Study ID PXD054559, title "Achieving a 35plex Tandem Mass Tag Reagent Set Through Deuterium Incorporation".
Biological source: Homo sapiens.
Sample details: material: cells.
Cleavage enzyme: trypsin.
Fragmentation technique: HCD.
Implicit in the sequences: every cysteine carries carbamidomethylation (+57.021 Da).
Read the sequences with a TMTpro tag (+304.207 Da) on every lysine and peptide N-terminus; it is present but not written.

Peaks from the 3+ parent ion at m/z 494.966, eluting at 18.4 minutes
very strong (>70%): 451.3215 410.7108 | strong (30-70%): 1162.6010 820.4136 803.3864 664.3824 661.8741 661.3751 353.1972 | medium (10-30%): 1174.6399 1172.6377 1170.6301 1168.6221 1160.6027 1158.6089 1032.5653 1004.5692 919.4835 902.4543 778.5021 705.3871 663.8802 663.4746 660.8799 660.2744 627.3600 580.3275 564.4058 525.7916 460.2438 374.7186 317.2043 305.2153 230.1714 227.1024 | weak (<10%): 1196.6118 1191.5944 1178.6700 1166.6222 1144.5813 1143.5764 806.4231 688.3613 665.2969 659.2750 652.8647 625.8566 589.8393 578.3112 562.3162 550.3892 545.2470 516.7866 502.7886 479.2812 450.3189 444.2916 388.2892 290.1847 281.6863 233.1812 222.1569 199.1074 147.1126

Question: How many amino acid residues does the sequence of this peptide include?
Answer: It contains 7 residues.

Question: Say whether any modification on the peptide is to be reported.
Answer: No, none to report.

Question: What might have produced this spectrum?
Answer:
  REDDVIK (prob. 95%)

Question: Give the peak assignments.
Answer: intact tag 305.2153 | b3++ 353.1972 | b4++ 410.7108 | y1 451.3215 | b5++ 460.2438 | y6-H2O++ 502.7886 | b6++ 516.7866 | y2 564.4058 | y3 663.4746 | b3-NH3 688.3613 | b3 705.3871 | y4 778.5021 | b4-NH3 803.3864 | b4 820.4136 | b5-NH3 902.4543 | b5 919.4835 | y6-H2O 1004.5692 | b6 1032.5653

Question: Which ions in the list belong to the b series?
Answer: b3, b4, b5 and b6.

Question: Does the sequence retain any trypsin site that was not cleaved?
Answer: 1: after R1.

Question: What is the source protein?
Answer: Pseudouridylate synthase TRUB1 (TRUB1, Q8WWH5), residues 341 to 347.

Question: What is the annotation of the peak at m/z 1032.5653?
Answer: At m/z 1032.5653: b6, corresponding to the first 6 residues (REDDVI), charge 1+.